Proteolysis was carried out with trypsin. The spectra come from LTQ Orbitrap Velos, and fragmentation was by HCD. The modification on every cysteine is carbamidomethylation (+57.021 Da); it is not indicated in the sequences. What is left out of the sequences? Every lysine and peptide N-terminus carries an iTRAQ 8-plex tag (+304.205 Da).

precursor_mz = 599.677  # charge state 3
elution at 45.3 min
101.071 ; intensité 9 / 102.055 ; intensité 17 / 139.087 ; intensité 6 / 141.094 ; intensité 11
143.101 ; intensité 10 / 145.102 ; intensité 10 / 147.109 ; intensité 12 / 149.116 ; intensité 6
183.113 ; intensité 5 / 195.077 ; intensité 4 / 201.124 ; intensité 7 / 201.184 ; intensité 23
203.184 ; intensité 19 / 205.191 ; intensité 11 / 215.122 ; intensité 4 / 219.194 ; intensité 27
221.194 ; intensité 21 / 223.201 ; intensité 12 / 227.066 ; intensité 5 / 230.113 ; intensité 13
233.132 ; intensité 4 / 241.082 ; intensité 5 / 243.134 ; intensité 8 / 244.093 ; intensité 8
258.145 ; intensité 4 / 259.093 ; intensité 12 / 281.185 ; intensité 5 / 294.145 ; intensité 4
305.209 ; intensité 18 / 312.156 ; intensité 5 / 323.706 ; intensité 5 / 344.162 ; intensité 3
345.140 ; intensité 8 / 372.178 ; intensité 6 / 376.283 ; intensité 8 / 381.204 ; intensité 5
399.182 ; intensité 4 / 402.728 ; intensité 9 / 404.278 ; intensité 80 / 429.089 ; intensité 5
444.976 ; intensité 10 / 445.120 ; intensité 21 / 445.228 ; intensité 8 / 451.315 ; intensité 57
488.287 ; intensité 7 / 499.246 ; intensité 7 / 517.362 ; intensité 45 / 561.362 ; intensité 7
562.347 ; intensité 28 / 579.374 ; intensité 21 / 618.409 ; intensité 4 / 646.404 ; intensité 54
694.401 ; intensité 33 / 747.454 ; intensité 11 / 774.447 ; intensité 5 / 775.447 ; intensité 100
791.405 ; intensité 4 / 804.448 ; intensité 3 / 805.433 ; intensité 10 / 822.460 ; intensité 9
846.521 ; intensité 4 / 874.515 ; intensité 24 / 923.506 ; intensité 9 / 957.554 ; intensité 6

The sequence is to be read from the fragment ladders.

The precursor sits at m/z 599.677 with charge 3+, so the neutral mass is 1796.009 Da.

y series, reading in from the C-terminus, initial value water plus a proton (19.018):
y1 451.315: +432.297 = K(+304.21)
y2 579.374: +128.059 = Q
y3 694.401: +115.027 = D
y4 822.460: +128.059 = Q
y5 923.506: +101.046 = T
Delta (MH+ - last y): 873.51 = an unassigned stretch

b ladder, starting at 1.007 for a proton, read from the N-terminus:
b1 404.278: +403.271 = V with the terminal +304.21
b2 517.362: +113.084 = L/I
b3 646.404: +129.042 = E
b4 775.447: +129.043 = E
b5 874.515: +99.068 = V

The peptide comes out as VIEEVTQDQK, calculated mass 1796.014 Da. The mass differences alone cannot distinguish L from I.

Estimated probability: 99%
Matched peaks: 101.071 = imm Q | 102.055 = imm E | 183.113 = int VT-18 | 201.124 = int VT | 230.113 = int TQ | 241.082 = int EE-18 | 243.134 = int IE | 244.093 = int QD | 259.093 = int EE | 305.209 = cleaved tag | 345.140 = int TQD | 372.178 = int IEE | 376.283 = a_1 | 402.728 = y_4-18(2+) | 404.278 = b_1 | 451.315 = y_1 | 517.362 = b_2 | 561.362 = y_2-18 | 562.347 = y_2-17 | 579.374 = y_2 | 618.409 = a_3 | 646.404 = b_3 | 694.401 = y_3 | 747.454 = a_4 | 775.447 = b_4 | 804.448 = y_4-18 | 805.433 = y_4-17 | 822.460 = y_4 | 846.521 = a_5 | 874.515 = b_5 | 923.506 = y_5 | 957.554 = b_6-18